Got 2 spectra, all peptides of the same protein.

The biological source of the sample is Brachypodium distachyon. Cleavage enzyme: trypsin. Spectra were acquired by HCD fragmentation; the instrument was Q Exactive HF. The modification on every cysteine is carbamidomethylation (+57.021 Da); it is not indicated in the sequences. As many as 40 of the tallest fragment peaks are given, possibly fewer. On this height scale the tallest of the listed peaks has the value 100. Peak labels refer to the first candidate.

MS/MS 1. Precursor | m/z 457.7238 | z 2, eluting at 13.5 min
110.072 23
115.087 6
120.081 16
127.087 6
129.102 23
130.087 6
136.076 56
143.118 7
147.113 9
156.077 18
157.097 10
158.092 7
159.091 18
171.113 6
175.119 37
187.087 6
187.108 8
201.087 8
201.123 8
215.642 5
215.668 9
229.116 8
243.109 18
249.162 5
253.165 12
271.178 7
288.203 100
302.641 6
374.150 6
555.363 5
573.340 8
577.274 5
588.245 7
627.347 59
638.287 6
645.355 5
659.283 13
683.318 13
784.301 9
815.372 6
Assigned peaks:
156.077 → y1
243.109 → y2
374.150 → y3
588.245 → y5
659.283 → y6
815.372 → y8
157.097 → b2
129.102 → a2
110.072 → H immonium
Possible identities:
  VGVADVMSH: 0.99

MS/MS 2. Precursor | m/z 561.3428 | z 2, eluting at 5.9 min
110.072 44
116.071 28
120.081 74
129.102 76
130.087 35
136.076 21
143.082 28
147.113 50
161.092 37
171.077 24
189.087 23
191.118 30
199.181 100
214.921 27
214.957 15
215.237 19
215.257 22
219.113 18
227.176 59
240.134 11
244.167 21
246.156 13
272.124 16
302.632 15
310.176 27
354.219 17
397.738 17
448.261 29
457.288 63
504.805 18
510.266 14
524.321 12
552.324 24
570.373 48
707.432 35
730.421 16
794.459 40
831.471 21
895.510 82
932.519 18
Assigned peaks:
147.113 → y1
244.167 → y2
457.288 → y4
570.373 → y5
707.432 → y6
354.219 → y6^2+
794.459 → y7
397.738 → y7^2+
895.510 → y8
448.261 → y8^2+
504.805 → y9^2+
227.176 → b2
129.102 → y1-H2O
130.087 → y1-NH3
199.181 → a2
161.092 → internal TS-CO
171.077 → internal TS-H2O
189.087 → internal TS
110.072 → H immonium
Possible identities:
  ILTSHLGRPK: 0.99

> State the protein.
Phosphoglycerate kinase (LOC100831948, I1HI25).

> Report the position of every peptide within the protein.
ILTSHLGRPK (133-142), VGVADVMSH (440-448).

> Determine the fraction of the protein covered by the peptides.
Out of 485 residues, 19; that is 4%.